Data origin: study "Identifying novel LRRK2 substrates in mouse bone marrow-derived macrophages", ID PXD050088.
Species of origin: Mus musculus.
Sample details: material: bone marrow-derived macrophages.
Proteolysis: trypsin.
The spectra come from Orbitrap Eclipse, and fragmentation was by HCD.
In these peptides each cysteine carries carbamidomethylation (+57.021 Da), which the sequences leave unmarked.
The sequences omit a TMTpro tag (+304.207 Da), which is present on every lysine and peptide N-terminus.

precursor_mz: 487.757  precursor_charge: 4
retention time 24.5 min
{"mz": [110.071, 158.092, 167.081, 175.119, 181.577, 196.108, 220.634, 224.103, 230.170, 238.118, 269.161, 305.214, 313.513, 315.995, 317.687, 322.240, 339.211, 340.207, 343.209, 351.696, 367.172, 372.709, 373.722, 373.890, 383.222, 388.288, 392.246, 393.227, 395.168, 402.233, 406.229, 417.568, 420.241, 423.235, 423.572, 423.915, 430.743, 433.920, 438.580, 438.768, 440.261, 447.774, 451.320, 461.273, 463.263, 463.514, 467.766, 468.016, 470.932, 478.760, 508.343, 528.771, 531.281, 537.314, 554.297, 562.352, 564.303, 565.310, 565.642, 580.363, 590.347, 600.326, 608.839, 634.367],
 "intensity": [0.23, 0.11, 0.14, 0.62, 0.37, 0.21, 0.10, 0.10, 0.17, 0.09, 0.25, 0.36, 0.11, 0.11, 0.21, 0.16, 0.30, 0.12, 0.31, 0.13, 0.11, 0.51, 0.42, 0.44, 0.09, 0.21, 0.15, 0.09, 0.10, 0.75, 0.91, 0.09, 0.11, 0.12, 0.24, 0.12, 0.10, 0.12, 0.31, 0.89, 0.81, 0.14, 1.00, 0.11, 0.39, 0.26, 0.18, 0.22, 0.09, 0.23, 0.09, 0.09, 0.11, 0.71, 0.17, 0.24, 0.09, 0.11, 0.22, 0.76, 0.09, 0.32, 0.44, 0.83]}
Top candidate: SNSLRRES(+79.97)PPPPAR (0.55); SNS(+79.97)LRRESPPPPAR (0.25); S(+79.97)NSLRRESPPPPAR (0.15)
Protein match: Serine/threonine-protein kinase PAK 4 (Pak4, Q8BTW9); Protein's organism: Mus musculus; Neutral mass: 1946.999 Da
Explained peaks (first sequence): y6 = 634.367, y4 = 440.261, y5 = 537.314, y1 = 175.119, b8-98^2 = 608.839, p-98^4 = 463.263, tag ion = 305.214, y3 = 343.209, p-98^4 iso1 = 463.514, y5^2 = 269.161, y6^2 = 317.687, b1 = 392.246, b6^3 = 340.207, y4-17 = 423.235, y1-17 = 158.092, y4^2 = 220.634, b7^3 = 383.222